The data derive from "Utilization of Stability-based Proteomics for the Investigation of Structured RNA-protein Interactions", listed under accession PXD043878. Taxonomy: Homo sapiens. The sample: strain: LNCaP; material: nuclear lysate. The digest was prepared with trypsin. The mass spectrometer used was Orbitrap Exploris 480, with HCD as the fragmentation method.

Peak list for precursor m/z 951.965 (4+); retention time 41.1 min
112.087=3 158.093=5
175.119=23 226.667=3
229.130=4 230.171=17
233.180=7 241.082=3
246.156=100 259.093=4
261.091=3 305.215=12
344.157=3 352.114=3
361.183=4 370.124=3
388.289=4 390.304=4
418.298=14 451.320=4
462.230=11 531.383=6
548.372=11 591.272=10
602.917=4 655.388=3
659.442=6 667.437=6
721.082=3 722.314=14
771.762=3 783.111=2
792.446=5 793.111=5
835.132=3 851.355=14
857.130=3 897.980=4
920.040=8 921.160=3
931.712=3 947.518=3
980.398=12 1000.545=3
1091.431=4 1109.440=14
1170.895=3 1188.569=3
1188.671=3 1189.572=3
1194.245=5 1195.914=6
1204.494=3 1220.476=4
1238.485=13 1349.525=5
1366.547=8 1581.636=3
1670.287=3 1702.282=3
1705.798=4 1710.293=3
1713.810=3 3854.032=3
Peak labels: 112.087 (immonium R-NH3) | 158.093 (y1-NH3) | 175.119 (y1) | 229.130 (y2-NH3) | 241.082 (int. EE-H2O) | 246.156 (y2) | 259.093 (int. EE) | 261.091 (int. EM) | 305.215 (intact tag) | 344.157 (y3-NH3) | 361.183 (y3) | 390.304 (a1) | 418.298 (b1) | 462.230 (y4) | 531.383 (b2) | 591.272 (y5) | 602.917 (b5++) | 659.442 (b3) | 667.437 (b6++) | 722.314 (y6) | 851.355 (y7) | 980.398 (y8) | 1091.431 (y9-H2O) | 1109.440 (y9) | 1220.476 (y10-H2O) | 1238.485 (y10) | 1349.525 (y11-NH3) | 1366.547 (y11) | 1581.636 (y13)
Top candidate: [TMTpro]-ILQLK[TMTpro]ESRQEEM[Oxidation]NSQQEEEEMETDAR - 0.99
Modified residues: a TMTpro tag on the N-terminus, a TMTpro tag on K5 and oxidation on M12; Chemical formula: C143[13C]14H260N40[15N]4O60S2; Monoisotopic mass: 3803.8439 Da; Share of listed intensity explained: 69%; From protein: Splicing factor 3B subunit 2 (SF3B2, Q13435); Residues: 276-301; Organism: Homo sapiens; Observed mass: 3803.831 Da; Stretches of unproven order: L4-K5, S7-N13, S14-Q15